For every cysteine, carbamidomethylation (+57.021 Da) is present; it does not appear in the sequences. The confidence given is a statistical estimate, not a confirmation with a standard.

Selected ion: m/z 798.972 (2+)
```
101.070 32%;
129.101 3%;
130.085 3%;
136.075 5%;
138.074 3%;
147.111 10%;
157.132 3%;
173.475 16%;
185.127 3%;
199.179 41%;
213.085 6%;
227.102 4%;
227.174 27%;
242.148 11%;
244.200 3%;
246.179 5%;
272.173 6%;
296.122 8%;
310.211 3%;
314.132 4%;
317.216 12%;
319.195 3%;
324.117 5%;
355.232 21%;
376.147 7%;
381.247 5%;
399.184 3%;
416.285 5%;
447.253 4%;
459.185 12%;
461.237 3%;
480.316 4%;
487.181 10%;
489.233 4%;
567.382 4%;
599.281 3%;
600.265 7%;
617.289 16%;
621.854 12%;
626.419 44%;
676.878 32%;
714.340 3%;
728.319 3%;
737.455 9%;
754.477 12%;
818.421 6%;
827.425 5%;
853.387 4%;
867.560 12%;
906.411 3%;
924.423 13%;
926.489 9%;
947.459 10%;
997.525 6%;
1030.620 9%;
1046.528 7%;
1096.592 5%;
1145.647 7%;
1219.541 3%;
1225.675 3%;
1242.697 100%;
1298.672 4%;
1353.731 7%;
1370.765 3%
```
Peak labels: {"y1": 147.111, "y2": 246.179, "y3": 317.216, "y4": 416.285, "y6": 626.419, "y7": 754.477, "y8": 867.560, "y9": 1030.620, "y10": 1145.647, "y11": 1242.697, "y11^2": 621.854, "y12": 1370.765, "b2": 227.174, "b3": 355.232, "y1-18": 129.101, "y1-17": 130.085, "y7-17": 737.455, "y11-17": 1225.675, "y12-17": 1353.731, "y12-18^2": 676.878, "a2": 199.179, "PD internal": 213.085, "LQ internal": 242.148, "PLV internal": 310.211, "PDY internal": 376.147, "PLVA internal": 381.247, "PLVAV internal": 480.316, "PDYL internal": 489.233, "PDYLQ internal": 617.289, "PDYLQP internal": 714.340, "imm Q": 101.070, "imm Y": 136.075}
Suggested sequence: LLQPDYLQPLVAVK (99%)
Calculated mass: 1595.9287 Da
Share of listed intensity explained: 72%
Cleavages seen: 11 of 13
From protein: Sodium/potassium-transporting ATPase subunit beta (H4Q32_012121, A0ABQ8ML33)
Position in protein: 224-237
Species: Labeo rohita

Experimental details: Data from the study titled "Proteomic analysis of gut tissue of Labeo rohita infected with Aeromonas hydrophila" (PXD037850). Organism of origin: Labeo rohita. Experimental condition: material: intestine tissue; treatment: vehicle (PBS injection); time: 48 hours post infection. The proteins underwent trypsin digestion. Mass spectrometer: Orbitrap Fusion. Fragmentation method: HCD.